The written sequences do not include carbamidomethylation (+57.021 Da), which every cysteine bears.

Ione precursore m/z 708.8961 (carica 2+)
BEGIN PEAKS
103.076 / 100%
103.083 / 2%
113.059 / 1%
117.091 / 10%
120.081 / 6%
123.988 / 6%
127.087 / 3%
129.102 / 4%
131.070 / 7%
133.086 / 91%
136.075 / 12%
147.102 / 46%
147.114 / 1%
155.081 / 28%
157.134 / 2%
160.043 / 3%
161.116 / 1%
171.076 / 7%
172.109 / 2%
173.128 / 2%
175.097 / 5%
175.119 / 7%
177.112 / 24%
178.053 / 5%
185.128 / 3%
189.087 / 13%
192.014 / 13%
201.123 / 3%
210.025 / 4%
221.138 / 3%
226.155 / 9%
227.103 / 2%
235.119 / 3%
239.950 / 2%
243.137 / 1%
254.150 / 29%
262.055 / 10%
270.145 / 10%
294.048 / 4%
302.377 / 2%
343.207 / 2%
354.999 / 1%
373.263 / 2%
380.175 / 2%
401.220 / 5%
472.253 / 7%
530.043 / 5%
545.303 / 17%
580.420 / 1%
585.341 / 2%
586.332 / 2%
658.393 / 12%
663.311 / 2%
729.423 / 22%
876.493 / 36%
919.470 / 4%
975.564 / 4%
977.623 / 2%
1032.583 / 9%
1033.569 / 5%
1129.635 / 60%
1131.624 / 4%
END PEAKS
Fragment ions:
- 175.119: y1 +R
- 545.303: y5
- 658.393: y6 +I
- 729.423: y7 +A
- 876.493: y8 +F
- 975.564: y9 +V
- 1032.583: y10 +G
- 1129.635: y11 +P
- 189.087: b2 +TS
- 171.076: b2-H2O
- 270.145: b3-H2O
- 254.150: int(VPG)
- 401.220: int(PGVF)
- 472.253: int(PGVFA)
- 585.341: int(PGVFAI)
- 120.081: F immonium
Assignment: TSVPGVFAIGDVVR - 0.99
Chemical formula: C64H105N17O19
Calculated monoisotopic mass: 1415.7773 Da
Matched intensity: 36%
Bond coverage: 9 of 13
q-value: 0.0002

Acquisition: Protein digestion was performed with trypsin. Instrument of acquisition: Orbitrap Fusion. Fragment m/z values are singly charged equivalents where a charge could be assigned, and as recorded otherwise.